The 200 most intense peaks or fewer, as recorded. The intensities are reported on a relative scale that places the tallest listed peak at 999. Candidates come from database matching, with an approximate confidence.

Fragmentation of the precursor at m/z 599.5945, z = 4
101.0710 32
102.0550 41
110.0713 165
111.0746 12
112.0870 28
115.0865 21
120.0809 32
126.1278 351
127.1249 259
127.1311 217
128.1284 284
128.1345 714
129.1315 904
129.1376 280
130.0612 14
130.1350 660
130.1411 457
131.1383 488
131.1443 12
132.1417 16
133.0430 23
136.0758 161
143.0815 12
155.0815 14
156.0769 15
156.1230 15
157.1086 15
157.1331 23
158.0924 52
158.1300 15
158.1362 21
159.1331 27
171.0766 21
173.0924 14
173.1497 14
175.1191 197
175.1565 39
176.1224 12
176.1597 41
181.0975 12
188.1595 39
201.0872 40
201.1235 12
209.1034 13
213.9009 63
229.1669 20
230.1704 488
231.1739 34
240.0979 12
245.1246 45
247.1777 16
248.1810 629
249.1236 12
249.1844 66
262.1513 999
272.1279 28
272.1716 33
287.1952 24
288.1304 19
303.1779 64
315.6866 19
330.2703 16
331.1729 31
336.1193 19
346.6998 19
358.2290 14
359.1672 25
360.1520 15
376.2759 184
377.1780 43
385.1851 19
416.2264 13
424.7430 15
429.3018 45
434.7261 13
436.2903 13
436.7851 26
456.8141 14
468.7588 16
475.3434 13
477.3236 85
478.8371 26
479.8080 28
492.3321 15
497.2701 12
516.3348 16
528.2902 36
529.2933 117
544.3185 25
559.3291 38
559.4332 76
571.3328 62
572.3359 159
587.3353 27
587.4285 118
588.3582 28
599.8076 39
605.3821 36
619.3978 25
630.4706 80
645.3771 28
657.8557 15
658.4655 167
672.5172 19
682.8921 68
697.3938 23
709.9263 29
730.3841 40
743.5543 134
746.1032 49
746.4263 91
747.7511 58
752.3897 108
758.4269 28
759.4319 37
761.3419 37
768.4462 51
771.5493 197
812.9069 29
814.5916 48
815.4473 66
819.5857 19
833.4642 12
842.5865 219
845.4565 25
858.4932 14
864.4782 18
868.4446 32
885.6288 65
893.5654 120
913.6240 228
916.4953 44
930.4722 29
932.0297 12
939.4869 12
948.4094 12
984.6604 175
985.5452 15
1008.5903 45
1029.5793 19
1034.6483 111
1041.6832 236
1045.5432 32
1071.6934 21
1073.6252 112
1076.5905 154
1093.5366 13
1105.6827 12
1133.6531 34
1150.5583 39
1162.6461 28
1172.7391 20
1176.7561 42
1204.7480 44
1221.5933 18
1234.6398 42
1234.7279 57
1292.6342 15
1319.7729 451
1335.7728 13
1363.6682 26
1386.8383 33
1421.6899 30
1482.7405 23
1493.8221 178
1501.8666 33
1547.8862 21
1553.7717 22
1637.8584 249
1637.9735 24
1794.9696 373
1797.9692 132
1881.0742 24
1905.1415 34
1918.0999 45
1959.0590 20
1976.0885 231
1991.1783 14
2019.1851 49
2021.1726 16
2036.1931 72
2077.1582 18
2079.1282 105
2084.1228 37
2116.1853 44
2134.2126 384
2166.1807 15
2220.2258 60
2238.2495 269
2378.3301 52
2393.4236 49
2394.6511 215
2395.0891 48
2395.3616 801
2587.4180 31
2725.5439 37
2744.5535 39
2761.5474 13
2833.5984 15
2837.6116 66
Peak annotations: 175.12 -> y_1 +R, 262.15 -> y_2 +S, 377.18 -> y_3 +N(deam), 424.74 -> y_5^2 +K(tmt)N, 1076.59 -> y_7 +VE, 1482.74 -> y_11, 1553.77 -> y_12 +A, 812.91 -> y_13^2 +A, 587.43 -> b_1 +(tmt)-K(tmt), 658.47 -> b_2 +A, 771.55 -> b_3 +L, 842.59 -> b_4 +A, 913.62 -> b_5 +A, 984.66 -> b_6 +A, 1041.68 -> b_7 +G, 1204.75 -> b_8 +Y, 1319.77 -> b_9 +D, 709.93 -> b_10^2 +V, 1547.89 -> b_11 +E, 1905.14 -> b_12 +K(tmt), 2019.19 -> b_13 +N, 2134.21 -> b_14 +N(deam), 157.11 -> y_1-H2O, 158.09 -> y_1-NH3, 245.12 -> y_2-NH3, 359.17 -> y_3-H2O, 360.15 -> y_3-NH3, 416.23 -> y_5-NH3^2, 2116.19 -> b_14-H2O, 559.43 -> a_1, 630.47 -> a_2, 743.55 -> a_3, 814.59 -> a_4, 885.63 -> a_5, 1176.76 -> a_8, 1991.18 -> a_13, 2395.36 -> precursor, 336.12 -> internal-GYD, 587.34 -> internal-K(tmt)NN(deam), 102.06 -> imm. E, 112.09 -> imm. R-NH3, 136.08 -> imm. Y, 230.17 -> intact tag, 126.13 -> reporter ion, 127.12 -> reporter ion, 127.13 -> reporter ion, 128.13 -> reporter ion, 128.13 -> reporter ion, 129.13 -> reporter ion, 129.14 -> reporter ion, 130.14 -> reporter ion, 130.14 -> reporter ion, 131.14 -> reporter ion, 131.14 -> reporter ion, 132.14 -> reporter ion iso1, 176.12 -> y_1 iso1, 231.17 -> intact tag iso1
Ranked matches: {"(tmt)-K(tmt)ALAAAGYDVEK(tmt)NN(deam)SR": "almost certain, 99%"}
PTMs: a TMT 6/10/11-plex tag on the N-terminus, a TMT 6/10/11-plex tag on K1, a TMT 6/10/11-plex tag on K12 and deamidation on N14
Chemical formula: C96[13C]12H178N25[15N]3O32
Monoisotopic mass: 2394.3476 Da
Mass error: +0.6 ppm
Share of listed intensity explained: 60%
Bonds covered: 15 of 15
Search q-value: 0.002
Observed mass: 2394.349 Da

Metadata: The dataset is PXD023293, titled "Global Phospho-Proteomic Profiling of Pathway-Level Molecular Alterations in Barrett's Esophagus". The sample derives from Homo sapiens. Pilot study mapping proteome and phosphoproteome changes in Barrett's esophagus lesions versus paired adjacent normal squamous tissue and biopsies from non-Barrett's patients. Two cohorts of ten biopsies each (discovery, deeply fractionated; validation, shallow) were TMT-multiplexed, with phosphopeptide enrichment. Experimental condition: material: esophageal biopsy; multiplexed: Barrett's esophagus, paired adjacent normal and non-Barrett's control biopsies. Digested with trypsin. The peptides were measured on Q Exactive HF-X. Charge deconvolution was applied to those fragments whose charge was readable.